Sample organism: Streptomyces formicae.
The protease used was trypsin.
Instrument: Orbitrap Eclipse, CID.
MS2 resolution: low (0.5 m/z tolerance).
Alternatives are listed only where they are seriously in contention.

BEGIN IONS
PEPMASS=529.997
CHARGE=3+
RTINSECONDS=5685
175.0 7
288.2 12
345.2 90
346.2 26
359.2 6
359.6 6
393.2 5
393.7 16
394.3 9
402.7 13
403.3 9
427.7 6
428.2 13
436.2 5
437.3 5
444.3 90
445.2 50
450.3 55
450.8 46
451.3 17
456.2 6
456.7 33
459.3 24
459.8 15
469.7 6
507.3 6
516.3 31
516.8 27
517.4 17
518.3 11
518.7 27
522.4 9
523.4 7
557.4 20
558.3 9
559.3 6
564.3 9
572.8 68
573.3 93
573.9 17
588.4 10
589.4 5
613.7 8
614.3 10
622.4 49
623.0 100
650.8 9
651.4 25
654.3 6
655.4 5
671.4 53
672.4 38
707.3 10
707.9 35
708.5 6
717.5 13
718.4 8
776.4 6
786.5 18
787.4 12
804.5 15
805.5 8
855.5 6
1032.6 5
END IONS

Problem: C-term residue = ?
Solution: Arginine [R].

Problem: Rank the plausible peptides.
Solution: (tmtpro)-VIAESLNIVGLR
Probability correct: 0.99

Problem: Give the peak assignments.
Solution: 175.0 y(1), 288.2 y(2), 345.2 y(3), 393.2 y(7)(2+), 402.7 b(5)(2+), 436.2 y(8)(2+), 444.3 y(4), 450.3 b(6)-18(2+), 459.3 b(6)(2+), 507.3 b(7)-18(2+), 516.3 b(7)(2+), 557.4 y(5), 558.3 y(5)+i, 573.3 b(8)(2+), 588.4 b(3), 622.4 b(9)(2+), 651.4 b(10)(2+), 671.4 y(6), 707.3 b(11)(2+), 717.5 b(4), 718.4 b(4)+i, 786.5 b(5)-18, 787.4 b(5)-18+i, 804.5 b(5), 805.5 b(5)+i

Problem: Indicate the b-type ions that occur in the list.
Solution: b3, b4, b5, b6, b7, b8, b9, b10 and b11.